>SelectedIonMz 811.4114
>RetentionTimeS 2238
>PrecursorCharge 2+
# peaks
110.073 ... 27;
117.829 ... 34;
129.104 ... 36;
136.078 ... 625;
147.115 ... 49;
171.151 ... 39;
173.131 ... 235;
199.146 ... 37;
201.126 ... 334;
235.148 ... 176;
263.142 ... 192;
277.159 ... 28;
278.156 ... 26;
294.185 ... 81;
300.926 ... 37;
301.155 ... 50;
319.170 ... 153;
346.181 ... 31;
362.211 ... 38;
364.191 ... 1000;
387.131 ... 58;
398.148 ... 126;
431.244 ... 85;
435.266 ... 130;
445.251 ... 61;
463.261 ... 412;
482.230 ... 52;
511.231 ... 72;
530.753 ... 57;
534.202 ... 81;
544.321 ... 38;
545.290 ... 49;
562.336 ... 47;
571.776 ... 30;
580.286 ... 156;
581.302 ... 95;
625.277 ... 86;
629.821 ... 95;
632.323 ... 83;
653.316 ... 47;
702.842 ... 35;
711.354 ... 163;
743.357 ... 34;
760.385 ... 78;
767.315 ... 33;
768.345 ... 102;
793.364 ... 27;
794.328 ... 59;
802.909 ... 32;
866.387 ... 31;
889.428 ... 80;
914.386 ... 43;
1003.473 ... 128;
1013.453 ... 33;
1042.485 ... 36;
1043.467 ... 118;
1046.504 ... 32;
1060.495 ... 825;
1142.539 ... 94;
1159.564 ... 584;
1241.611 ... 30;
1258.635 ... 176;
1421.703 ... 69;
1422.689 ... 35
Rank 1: SLYVVGNEQSNHFK (high, 99%)
Mods: none
Matched intensity: 83%
Backbone bonds with an ion: 12 of 13
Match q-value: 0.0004
Neutral mass: 1620.808 Da
Peak identities:
- imm(H), 110.073
- y1-H2O, 129.104
- imm(Y), 136.078
- y1, 147.115
- int. VV-CO, 171.151
- a2, 173.131
- int. VV, 199.146
- b2, 201.126
- int. YV-CO, 235.148
- int. YV, 263.142
- y2-NH3, 277.159
- y2, 294.185
- b3-H2O, 346.181
- int. YVV, 362.211
- b3, 364.191
- y3, 431.244
- a4, 435.266
- b4-H2O, 445.251
- b4, 463.261
- y9++, 530.753
- b5-H2O, 544.321
- y4, 545.290
- b5, 562.336
- y10-NH3++, 571.776
- y10++, 580.286
- y11++, 629.821
- y5, 632.323
- y12-NH3++, 702.842
- y12++, 711.354
- y6-NH3, 743.357
- y6, 760.385
- y7, 889.428
- y8, 1003.473
- y9-H2O, 1042.485
- y9-NH3, 1043.467
- y9, 1060.495
- y10-NH3, 1142.539
- y10, 1159.564
- y11-NH3, 1241.611
- y11, 1258.635
- y12, 1421.703

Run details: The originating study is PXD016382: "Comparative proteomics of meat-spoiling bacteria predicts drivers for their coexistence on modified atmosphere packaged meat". The sample: material: bacterial cells; medium: meat simulation medium; time: exponential growth phase. The proteins had been digested by trypsin. Acquisition details: instrument Q Exactive HF-X, fragmentation HCD.